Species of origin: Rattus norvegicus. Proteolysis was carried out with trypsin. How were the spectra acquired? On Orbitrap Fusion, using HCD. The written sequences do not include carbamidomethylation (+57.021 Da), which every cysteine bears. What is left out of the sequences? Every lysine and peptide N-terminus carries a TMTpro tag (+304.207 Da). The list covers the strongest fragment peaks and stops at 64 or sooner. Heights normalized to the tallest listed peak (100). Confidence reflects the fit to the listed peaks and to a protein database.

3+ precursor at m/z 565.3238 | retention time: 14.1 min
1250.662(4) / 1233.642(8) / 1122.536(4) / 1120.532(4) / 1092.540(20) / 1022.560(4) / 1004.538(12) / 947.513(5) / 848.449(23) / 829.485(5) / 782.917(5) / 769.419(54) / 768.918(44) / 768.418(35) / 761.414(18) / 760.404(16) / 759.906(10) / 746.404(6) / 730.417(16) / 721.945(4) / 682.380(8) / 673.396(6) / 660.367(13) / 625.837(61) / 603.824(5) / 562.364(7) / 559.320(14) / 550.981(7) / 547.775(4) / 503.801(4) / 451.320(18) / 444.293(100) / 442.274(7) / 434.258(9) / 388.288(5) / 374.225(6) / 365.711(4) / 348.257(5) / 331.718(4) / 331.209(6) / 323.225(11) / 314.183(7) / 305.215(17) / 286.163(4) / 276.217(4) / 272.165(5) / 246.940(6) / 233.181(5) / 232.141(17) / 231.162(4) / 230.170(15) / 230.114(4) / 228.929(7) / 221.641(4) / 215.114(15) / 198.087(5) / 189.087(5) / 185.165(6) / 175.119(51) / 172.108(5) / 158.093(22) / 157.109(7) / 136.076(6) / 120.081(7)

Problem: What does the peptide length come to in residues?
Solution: It contains 13 residues.

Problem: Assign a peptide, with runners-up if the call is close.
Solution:
1) RTQGVSTTDLVGR (high)

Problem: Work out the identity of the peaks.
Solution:
m/z 444.293: y4+
m/z 625.837: b9++
m/z 175.119: y1+
m/z 848.449: y8+
m/z 158.093: y1-NH3+
m/z 761.414: y7+
m/z 305.215: tag ion
m/z 232.141: y2+
m/z 730.417: b4-NH3+
m/z 215.114: y2-NH3+
m/z 559.320: y5+
m/z 660.367: y6+
m/z 1004.538: y10+
m/z 1233.642: y12+
m/z 682.380: b10++
m/z 314.183: y3-NH3+
m/z 562.364: b2+
m/z 157.109: y1-H2O+
m/z 331.209: y3+
m/z 673.396: b3-NH3+
m/z 374.225: b4++
m/z 829.485: b5-NH3+
m/z 189.087: ST internal
m/z 947.513: y9+
m/z 1250.662: b9+
m/z 230.114: TQ internal
m/z 365.711: b4-NH3++
m/z 231.162: b1++

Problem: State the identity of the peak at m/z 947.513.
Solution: The identity of the m/z 947.513 peak is y9+: the last 9 residues (VSTTDLVGR), charge 1+.

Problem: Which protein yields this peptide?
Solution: Ethanolamine-phosphate cytidylyltransferase (Pcyt2, O88637), residues 140 to 152.

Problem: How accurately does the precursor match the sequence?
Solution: The deviation from the calculated m/z of 565.3221 is +3.1 ppm.